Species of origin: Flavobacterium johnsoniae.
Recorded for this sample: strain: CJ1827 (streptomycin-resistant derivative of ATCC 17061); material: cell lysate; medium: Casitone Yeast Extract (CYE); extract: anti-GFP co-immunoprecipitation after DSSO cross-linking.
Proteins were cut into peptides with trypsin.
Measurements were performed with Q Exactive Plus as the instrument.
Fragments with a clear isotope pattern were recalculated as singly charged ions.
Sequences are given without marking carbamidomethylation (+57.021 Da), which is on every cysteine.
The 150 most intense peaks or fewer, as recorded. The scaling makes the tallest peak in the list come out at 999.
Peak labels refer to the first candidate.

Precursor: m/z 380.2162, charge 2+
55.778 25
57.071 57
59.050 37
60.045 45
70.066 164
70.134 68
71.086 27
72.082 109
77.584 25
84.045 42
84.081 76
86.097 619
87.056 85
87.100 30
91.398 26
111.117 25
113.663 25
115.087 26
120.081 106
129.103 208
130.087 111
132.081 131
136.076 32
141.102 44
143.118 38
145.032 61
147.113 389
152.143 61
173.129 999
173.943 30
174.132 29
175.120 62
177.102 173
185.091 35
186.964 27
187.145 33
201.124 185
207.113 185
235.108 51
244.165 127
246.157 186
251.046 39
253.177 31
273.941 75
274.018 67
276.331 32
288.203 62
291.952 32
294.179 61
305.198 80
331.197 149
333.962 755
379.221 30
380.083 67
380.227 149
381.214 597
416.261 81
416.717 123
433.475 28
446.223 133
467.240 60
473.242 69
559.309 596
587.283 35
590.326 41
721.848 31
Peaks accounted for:
173.129,a2
86.097,L/I immonium
559.309,y5
147.113,y1
129.103,y1-H2O
201.124,b2
70.066,P immonium
331.197,y3
446.223,y4
244.165,y2
130.087,y1-NH3
84.081,K-NH3 immonium
60.045,a1
185.091,int SP
87.100,L/I immonium iso1
174.132,a2 iso1
Sequence: SLIDSPK
Confidence: confident
Mods: none; Elemental formula: C33H58N8O12; Theoretical neutral mass: 758.4174 Da; Error: +0.6 ppm; Share of listed intensity explained: 47%; Bond coverage: 5 of 6; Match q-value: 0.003; Precursor neutral mass: 758.418 Da; Order not shown by the fragments: S1-L2